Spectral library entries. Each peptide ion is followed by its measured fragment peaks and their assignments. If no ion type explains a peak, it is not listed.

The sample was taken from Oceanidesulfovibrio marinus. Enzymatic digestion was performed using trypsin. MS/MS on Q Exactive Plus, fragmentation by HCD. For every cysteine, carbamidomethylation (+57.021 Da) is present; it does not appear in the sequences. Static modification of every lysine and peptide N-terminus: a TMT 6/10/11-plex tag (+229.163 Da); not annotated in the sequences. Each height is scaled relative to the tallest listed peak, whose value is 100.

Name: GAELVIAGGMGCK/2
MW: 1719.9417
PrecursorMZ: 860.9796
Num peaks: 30
230.170 68 intact tag
287.191 11 b1
330.234 8 a2
358.228 21 b2
376.275 35 y1
459.276 9 a3
487.271 64 b3
536.306 11 y2
572.358 11 a4
593.328 29 y3
600.355 75 b4
671.430 10 a5
699.424 100 b5
724.370 10 y4
781.391 20 y5
812.507 64 b6
838.411 64 y6
851.974 18 precursor-H2O^2+
883.545 33 b7
909.449 79 y7
940.565 11 b8
997.590 11 b9
1022.533 65 y8
1121.600 26 y9
1128.636 8 b10
1185.652 5 b11
1234.684 18 y10
1345.683 5 b12
1363.715 10 y11
1434.751 3 y12
Confidence in the match: high, 99%

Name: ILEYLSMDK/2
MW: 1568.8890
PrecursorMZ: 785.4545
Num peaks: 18
102.055 35 imm(E)
136.076 43 imm(Y)
230.170 97 intact tag
315.259 28 a1
343.254 61 b1
376.275 100 y1
456.337 33 b2
491.303 10 y2
519.279 12 int(LEYL)
585.380 70 b3
709.370 27 y4
748.444 71 b4
822.458 15 y5
861.528 22 b5
985.523 17 y6
1114.565 11 y7
1194.627 18 b8
1227.650 19 y8
Confidence in the match: high, 99%

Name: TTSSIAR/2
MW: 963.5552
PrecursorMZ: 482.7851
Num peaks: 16
112.087 13 imm(R-NH3)
157.108 5 y1-H2O
158.092 27 y1-NH3
175.119 100 y1
229.129 21 y2-NH3
230.170 39 intact tag
246.155 5 y2
331.217 9 b1
473.781 23 precursor-H2O^2+
588.318 7 b4-H2O
606.328 40 b4
634.353 11 y6
691.418 6 a5
701.402 7 b5-H2O
719.414 26 b5
790.450 23 b6
Confidence in the match: fairly high, 90%

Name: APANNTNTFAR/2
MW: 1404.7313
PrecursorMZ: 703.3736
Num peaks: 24
120.081 7 imm(F)
157.108 4 y1-H2O
158.092 5 y1-NH3
175.119 48 y1
229.129 5 y2-NH3
230.170 83 intact tag
246.156 4 y2
273.212 44 a1
301.207 100 b1
376.197 3 y3-NH3
469.295 5 b3
553.273 11 y10^2+
583.338 5 b4
694.373 9 precursor-H2O^2+
694.862 24 precursor-NH3^2+
697.380 4 b5
709.359 4 y6
798.429 3 b6
912.469 3 b7
937.445 4 y8
1008.483 4 y9
1013.519 5 b8
1105.538 76 y10
1160.590 3 b9
Confidence in the match: high, 99%